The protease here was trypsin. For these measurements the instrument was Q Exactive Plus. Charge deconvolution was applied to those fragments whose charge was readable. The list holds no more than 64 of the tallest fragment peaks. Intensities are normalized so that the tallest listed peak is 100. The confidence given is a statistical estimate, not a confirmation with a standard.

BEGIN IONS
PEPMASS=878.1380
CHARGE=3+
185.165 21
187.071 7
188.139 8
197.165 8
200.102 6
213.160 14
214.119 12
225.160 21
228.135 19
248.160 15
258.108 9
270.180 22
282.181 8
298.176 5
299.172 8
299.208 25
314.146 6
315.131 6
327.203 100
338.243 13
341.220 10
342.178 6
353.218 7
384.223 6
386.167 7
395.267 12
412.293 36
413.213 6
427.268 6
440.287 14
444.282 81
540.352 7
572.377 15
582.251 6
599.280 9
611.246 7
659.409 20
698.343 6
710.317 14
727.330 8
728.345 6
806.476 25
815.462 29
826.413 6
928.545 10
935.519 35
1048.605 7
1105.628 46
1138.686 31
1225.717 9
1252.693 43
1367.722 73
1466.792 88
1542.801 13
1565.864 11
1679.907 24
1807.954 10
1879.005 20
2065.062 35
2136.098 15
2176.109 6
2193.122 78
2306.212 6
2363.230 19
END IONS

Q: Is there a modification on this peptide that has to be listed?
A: Nope.

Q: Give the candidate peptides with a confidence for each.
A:
1) GVLGIGAGEAQNVVDFGIEFSKPVTK: 0.99

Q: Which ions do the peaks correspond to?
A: [(248.160, "y2+"), (444.282, "y4+"), (572.377, "y5+"), (659.409, "y6+"), (806.476, "y7+"), (935.519, "y8+"), (1048.605, "y9+"), (1105.628, "y10+"), (1252.693, "y11+"), (1367.722, "y12+"), (1466.792, "y13+"), (1565.864, "y14+"), (1679.907, "y15+"), (1807.954, "y16+"), (1879.005, "y17+"), (2065.062, "y19+"), (2136.098, "y20+"), (2193.122, "y21+"), (2306.212, "y22+"), (2363.230, "y23+"), (270.180, "b3+"), (327.203, "b4+"), (440.287, "b5+"), (2176.109, "y21-NH3+"), (299.208, "a4+"), (412.293, "a5+"), (185.165, "VL-CO internal"), (187.071, "GE internal"), (200.102, "AQ internal"), (213.160, "VL internal"), (214.119, "NV internal"), (228.135, "GIG internal"), (258.108, "AGE internal"), (298.176, "PVT internal"), (299.172, "GIGA internal"), (314.146, "AQN internal"), (315.131, "GAGE internal"), (341.220, "LGIG internal"), (342.178, "QNV internal"), (386.167, "GEAQ internal"), (413.213, "AQNV internal")]

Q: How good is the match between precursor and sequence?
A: Theory gives m/z 878.1375; the error is then +0.5 ppm.

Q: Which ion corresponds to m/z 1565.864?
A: m/z: 1565.864 | Ion: y14+ | Description: the last 14 residues (VVDFGIEFSKPVTK), charge 1+

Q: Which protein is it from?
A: Luciferase-like monooxygenase family protein (NVIE_015060, A0A060HKE5), residues 103 to 128.

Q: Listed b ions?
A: b3, b4 and b5.